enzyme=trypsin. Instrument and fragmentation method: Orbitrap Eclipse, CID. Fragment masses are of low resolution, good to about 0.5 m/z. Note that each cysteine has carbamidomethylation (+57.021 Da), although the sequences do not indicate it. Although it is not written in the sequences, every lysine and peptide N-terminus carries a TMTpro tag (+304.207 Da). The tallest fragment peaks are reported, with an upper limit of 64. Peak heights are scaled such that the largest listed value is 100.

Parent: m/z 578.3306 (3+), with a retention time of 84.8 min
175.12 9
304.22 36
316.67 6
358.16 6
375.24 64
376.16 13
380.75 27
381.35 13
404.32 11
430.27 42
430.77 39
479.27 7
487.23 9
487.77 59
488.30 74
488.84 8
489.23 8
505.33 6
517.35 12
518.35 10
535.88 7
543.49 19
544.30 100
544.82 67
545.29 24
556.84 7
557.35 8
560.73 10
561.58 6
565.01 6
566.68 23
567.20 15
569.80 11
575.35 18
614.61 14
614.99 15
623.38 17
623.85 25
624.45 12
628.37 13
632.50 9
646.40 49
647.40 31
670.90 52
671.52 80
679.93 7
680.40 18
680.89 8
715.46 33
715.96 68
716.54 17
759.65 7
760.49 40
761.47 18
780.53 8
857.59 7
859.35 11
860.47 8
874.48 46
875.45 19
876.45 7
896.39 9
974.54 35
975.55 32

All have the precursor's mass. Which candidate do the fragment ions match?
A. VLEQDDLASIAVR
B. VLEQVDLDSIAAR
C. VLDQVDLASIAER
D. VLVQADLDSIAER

Select C (VLDQVDLASIAER). Matched b and y ion counts: 6 for A, 10 for B, 15 for C and 7 for D.

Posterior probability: 0.99
Peaks accounted for: 175.12 [y(1)], 304.22 [y(2)], 375.24 [y(3)], 488.30 [y(4)], 575.35 [y(5)], 646.40 [y(6)], 759.65 [y(7)], 874.48 [y(8)], 487.23 [y(9)²⁺], 404.32 [b(1)], 517.35 [b(2)], 632.50 [b(3)], 760.49 [b(4)], 974.54 [b(6)], 544.30 [b(7)²⁺], 623.85 [b(9)²⁺], 679.93 [b(10)²⁺], 715.46 [b(11)²⁺], 358.16 [y(3)-NH3], 557.35 [y(5)-H2O], 628.37 [y(6)-H2O], 614.61 [b(9)-H2O²⁺], 670.90 [b(10)-H2O²⁺], 376.16 [y(3) isotope], 761.47 [b(4) isotope], 875.45 [y(8) isotope]